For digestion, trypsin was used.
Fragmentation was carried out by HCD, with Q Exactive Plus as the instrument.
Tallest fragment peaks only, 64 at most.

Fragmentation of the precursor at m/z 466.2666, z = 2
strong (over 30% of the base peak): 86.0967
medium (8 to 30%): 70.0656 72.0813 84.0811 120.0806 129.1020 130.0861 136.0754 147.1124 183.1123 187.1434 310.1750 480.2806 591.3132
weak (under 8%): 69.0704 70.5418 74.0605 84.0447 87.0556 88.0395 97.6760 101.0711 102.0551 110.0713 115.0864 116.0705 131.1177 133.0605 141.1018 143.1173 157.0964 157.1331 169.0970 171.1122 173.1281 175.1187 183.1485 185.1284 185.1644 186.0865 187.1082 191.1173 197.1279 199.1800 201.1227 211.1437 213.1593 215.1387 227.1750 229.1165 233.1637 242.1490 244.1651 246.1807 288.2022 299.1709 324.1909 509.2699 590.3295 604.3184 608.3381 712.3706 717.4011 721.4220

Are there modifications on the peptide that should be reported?
Affirmative: cyclisation to pyroglutamate on the N-terminus.

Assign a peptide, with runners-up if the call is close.
#1 [Gln->pyro-Glu]-QVLQGLYK (99%)

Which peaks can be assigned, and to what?
72.0813 (Imm-V), 84.0447 (a1), 84.0811 (Imm-K-17), 86.0967 (Imm-L/I), 101.0711 (Imm-Q), 129.1020 (y1-18), 130.0861 (y1-17), 136.0754 (Imm-Y), 143.1173 (internal GL-28), 147.1124 (y1), 171.1122 (internal GL), 183.1123 (a2), 185.1644 (internal VL-28), 186.0865 (internal QG), 213.1593 (internal VL), 242.1490 (internal LQ), 299.1709 (internal LQG), 310.1750 (y2), 324.1909 (b3), 480.2806 (y4), 509.2699 (b5), 591.3132 (y5-17), 608.3381 (y5), 721.4220 (y6)

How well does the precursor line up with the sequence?
The expected m/z is 466.2660, making the error +1.3 ppm.

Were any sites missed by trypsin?
No site was missed.

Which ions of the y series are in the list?
y1, y2, y4, y5 and y6.